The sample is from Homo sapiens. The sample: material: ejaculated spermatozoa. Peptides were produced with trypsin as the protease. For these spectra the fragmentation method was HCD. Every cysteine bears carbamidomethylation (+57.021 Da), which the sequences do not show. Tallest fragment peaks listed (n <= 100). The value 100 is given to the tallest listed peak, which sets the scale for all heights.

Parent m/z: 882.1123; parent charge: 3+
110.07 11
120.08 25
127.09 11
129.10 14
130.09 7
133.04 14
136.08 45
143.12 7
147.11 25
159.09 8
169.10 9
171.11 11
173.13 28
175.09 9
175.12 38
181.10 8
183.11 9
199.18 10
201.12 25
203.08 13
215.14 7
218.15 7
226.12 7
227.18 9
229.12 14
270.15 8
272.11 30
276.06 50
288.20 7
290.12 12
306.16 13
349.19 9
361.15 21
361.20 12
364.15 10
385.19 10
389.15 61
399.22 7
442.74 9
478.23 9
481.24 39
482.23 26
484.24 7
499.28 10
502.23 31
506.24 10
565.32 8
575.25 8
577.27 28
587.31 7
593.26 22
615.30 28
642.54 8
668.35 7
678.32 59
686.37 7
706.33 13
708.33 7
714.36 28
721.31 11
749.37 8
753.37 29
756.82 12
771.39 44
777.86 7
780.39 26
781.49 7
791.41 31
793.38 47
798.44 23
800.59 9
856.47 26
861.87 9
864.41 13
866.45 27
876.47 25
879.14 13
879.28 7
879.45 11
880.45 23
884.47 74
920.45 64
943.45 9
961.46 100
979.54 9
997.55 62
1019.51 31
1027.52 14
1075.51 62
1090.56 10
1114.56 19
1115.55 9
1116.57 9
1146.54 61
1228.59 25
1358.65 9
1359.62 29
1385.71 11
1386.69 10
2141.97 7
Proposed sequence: PTLSSEVGIIICDIANPASLDEMAK
Estimated confidence: 99%
Precursor error: +0.6 ppm
Share of listed intensity explained: 53%
Cleavages seen: 18 of 24
Assigned peaks:
* 961.46 = y9
* 884.47 = b9
* 1075.51 = y10
* 997.55 = b10
* 1146.54 = y11
* 389.15 = ICD internal
* 276.06 = CD internal
* 793.38 = y7
* 771.39 = b8
* 481.24 = y9^2+
* 502.23 = IICD internal
* 753.37 = b8-H2O
* 615.30 = b6
* 714.36 = b7
* 866.45 = b9-H2O
* 147.11 = y1
* 201.12 = y2-NH3
* 593.26 = y5
* 1114.56 = y21-H2O^2+
* 133.04 = immonium C(cam)
* 129.10 = y1-H2O
* 229.12 = EV internal
* 864.41 = y8
* 706.33 = y6
* 203.08 = MA internal
* 171.11 = a2
* 1385.71 = b13
* 199.18 = II-CO internal
* 349.19 = y3
* 175.09 = MA-CO internal
* 478.23 = y4
* 943.45 = y9-H2O
* 227.18 = II internal
* 979.54 = b10-H2O
* 169.10 = PA internal
* 575.25 = y5-H2O
* 181.10 = b2-H2O
* 218.15 = y2
* 686.37 = a7
* 399.22 = b4
* 484.24 = PASLD internal
* 215.14 = TL internal
* 130.09 = y1-NH3